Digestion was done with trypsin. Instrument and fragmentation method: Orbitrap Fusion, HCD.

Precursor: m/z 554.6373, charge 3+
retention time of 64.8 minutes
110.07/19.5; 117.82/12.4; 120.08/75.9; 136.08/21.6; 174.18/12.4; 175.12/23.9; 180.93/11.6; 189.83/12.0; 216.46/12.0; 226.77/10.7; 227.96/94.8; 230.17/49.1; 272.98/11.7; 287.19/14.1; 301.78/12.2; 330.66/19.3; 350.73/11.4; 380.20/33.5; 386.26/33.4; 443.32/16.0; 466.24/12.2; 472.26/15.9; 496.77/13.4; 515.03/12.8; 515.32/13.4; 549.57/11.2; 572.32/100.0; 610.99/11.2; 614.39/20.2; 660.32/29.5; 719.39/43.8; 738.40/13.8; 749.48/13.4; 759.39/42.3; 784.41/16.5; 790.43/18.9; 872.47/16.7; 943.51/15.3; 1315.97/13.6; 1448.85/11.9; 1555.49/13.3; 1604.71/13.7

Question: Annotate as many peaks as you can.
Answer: immonium H = 110.07 | immonium F = 120.08 | immonium Y = 136.08 | y1 = 175.12 | intact tag = 230.17 | b1 = 287.19 | y5++ = 330.66 | y6++ = 380.20 | b2 = 386.26 | y4 = 466.24 | y8++ = 472.26 | b4 = 572.32 | y5 = 660.32 | b5 = 719.39 | y6 = 759.39 | b6 = 790.43 | y7 = 872.47 | y8 = 943.51

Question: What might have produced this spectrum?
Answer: (+229.16)-GVADFAIVH(+57.02)YAGR [high]

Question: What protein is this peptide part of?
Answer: Myosin heavy chain, non-muscle (zip, Q99323), residues 659 to 671; the same sequence is also encoded elsewhere (other genes: 2).

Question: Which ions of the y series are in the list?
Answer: y1, y4, y5, y6, y7 and y8.

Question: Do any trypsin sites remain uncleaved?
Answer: No missed sites.